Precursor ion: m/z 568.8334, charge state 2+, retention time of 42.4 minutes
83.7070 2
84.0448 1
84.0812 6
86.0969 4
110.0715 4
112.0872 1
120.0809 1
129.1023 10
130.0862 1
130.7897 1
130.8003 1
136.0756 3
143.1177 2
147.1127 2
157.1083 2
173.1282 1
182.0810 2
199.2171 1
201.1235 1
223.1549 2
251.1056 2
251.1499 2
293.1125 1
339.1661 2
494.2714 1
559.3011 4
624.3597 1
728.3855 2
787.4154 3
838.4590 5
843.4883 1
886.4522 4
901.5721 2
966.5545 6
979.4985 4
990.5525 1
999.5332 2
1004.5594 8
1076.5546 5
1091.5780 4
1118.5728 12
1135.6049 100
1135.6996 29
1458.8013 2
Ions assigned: {"K-NH3 immonium": 84.0812, "L/I immonium": 86.0969, "R-NH3 immonium": 112.0872, "F immonium": 120.0809, "y1-H2O+": 129.1023, "y1-NH3+": 130.0862, "a2+": 143.1177, "y1+": 147.1127, "y7+": 838.4590, "b8+": 843.4883, "y8+": 966.5545, "b9+": 990.5525}
Top candidate: GIKSGRMIFK (90%)
Mods: none | Chemical formula: C51H89N15O12S | Matched intensity: 16% | Bonds covered: 4 of 9 | Species: Homo sapiens | Neutral mass: 1135.652 Da

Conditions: The analysed material came from Homo sapiens. Protease: none. Tandem mass spectra were obtained on orbitrap.